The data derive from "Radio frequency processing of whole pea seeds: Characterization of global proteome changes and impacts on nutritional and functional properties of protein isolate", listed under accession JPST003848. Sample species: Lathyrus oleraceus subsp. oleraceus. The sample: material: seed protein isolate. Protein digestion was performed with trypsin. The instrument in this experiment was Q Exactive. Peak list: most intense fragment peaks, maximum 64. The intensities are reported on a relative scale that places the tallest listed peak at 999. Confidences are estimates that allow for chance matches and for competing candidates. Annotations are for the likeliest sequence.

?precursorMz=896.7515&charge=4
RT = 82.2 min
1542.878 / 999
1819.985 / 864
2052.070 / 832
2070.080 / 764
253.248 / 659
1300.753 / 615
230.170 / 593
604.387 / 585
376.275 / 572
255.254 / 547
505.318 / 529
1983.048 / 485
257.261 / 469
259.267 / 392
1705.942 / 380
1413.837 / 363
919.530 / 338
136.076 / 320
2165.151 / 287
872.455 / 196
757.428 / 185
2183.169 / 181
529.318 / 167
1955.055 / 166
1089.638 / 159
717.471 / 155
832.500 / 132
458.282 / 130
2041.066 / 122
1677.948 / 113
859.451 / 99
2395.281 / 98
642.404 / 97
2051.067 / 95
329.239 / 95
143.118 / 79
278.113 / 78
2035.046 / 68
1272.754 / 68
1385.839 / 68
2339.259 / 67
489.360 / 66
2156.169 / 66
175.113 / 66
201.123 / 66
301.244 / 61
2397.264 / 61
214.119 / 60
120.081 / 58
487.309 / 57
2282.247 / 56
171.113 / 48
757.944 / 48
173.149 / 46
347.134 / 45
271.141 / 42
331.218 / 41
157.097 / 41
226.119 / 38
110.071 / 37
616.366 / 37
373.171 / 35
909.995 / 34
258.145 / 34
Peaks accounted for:
ion	m/z
y1+ +K(+229.16)	376.275
y2+ +E	505.318
y3+ +V	604.387
y4+ +I	717.471
y5+ +D	832.500
y6+ +S	919.530
y8+ +GI	1089.638
b1+ +(+229.16)-V	329.239
b2+ +E	458.282
b3+ +A	529.318
b4+ +I	642.404
b5+ +D	757.428
b6+ +D	872.455
b8+ +AK(+229.16)	1300.753
b9+ +L	1413.837
b10+ +E	1542.878
b11+ +Y	1705.942
b12+ +N	1819.985
b13+ +Y	1983.048
b14+ +S	2070.080
b15+ +I	2183.169
b16+ +V	2282.247
b17+ +G	2339.259
y2-H2O+	487.309
b14-H2O+	2052.070
b15-H2O+	2165.151
a1+	301.244
a8+	1272.754
a9+	1385.839
a11+	1677.948
a13+	1955.055
int GI-CO	143.118
int VG	157.097
int GI	171.113
int SI	201.123
int VGG	214.119
int GIS	258.145
int GGVG	271.141
int YN	278.113
int GISD	373.171
imm. Y	136.076
whole tag	230.170
What it could be: {"(+229.16)-VEAIDDAK(+229.16)LEYNYSIVGGVGISDIVEK(+229.16)": "99%"}
Mods: a TMT 6/10/11-plex tag on the N-terminus, a TMT 6/10/11-plex tag on K8 and a TMT 6/10/11-plex tag on K27; Chemical formula: C153[13C]12H266N33[15N]3O51; Monoisotopic mass: 3582.9641 Da; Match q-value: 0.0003; From protein: Bet v I/Major latex protein domain-containing protein (KIW84_040915, A0A9D4XA50); Measured neutral mass: 3582.977 Da; Residues the ladder does not order: A7-K8, G18-V19, G20-I21